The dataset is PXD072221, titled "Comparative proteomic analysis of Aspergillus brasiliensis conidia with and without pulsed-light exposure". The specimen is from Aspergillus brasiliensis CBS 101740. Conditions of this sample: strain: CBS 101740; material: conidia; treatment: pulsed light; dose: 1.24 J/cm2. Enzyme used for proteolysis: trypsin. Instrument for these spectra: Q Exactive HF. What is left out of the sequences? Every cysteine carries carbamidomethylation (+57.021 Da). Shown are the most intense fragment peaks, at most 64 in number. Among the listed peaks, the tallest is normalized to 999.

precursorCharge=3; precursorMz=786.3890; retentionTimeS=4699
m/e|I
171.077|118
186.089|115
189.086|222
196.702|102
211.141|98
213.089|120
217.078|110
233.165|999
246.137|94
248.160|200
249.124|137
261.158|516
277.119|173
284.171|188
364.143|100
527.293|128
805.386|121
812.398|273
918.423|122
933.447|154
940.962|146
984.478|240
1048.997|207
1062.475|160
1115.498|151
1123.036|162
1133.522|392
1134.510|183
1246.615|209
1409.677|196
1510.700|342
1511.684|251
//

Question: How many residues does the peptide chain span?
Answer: Length: 20 residues.

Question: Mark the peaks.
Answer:
284.171,y2
527.293,y4
805.386,y6
933.447,y7
1062.475,y8
1133.522,y9
1246.615,y10
1409.677,y11
1510.700,y12
812.398,y13^2+
940.962,y16^2+
984.478,y17^2+
1048.997,y18^2+
261.158,b2
1115.498,y9-18
233.165,a2
249.124,int(FE-28)
277.119,int(FE)

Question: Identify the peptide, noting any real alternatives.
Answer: LFESGSILTYLAEQYDKDHK
Estimated probability: 90%
Next best: none found

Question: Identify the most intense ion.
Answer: It is a2 at m/z 233.165: the first 2 residues (LF), charge 1+, minus CO.

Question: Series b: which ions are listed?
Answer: b2.